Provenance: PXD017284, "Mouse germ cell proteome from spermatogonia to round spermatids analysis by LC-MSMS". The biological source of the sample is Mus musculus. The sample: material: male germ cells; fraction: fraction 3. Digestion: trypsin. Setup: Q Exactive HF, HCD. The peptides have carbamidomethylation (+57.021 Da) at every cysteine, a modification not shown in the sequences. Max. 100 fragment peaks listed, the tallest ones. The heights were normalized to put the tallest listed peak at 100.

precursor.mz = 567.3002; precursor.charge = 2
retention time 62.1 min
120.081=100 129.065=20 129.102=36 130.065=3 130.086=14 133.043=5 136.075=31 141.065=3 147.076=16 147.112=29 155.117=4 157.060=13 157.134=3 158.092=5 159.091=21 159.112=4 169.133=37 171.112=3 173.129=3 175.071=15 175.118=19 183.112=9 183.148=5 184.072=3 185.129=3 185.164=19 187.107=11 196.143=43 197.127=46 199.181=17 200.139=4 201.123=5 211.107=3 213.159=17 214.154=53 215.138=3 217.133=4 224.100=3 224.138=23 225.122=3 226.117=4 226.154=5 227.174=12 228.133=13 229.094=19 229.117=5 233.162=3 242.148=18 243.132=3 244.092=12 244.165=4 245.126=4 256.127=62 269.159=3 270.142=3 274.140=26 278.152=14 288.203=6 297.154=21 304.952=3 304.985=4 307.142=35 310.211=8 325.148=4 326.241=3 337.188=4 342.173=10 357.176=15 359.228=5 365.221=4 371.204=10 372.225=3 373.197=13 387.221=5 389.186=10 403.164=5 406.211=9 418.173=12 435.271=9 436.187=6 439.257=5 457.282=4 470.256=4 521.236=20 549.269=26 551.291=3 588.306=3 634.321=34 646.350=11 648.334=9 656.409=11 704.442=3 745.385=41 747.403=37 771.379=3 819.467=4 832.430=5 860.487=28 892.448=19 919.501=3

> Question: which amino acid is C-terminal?
K, lysine.

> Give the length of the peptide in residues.
Peptide length = 9 residues.

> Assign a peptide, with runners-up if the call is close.
QIFPVLECK
ID confidence: 0.99
Also possible: nothing close

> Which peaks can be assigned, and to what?
| m/z | ion |
|---|---|
| 120.081 | imm(F) |
| 129.102 | y1-H2O |
| 130.086 | y1-NH3 |
| 133.043 | imm(C(cam)) |
| 147.112 | y1 |
| 214.154 | a2 |
| 224.138 | b2-H2O |
| 225.122 | b2-NH3 |
| 242.148 | b2 |
| 307.142 | y2 |
| 310.211 | int. PVL |
| 371.204 | b3-H2O |
| 373.197 | y6++ |
| 403.164 | int. LEC |
| 418.173 | y3-H2O |
| 436.187 | y3 |
| 457.282 | int. IFPV |
| 549.269 | y4 |
| 648.334 | y5 |
| 745.385 | y6 |
| 892.448 | y7 |
Apparently also in the isolation window: SSVLLLDQMK (2+, m/z 567.31): b2 175.071, b3 274.140, y2 278.152, b4 387.221, y3 406.211, y4 521.236, y5 634.321, y6 747.403, y7 860.487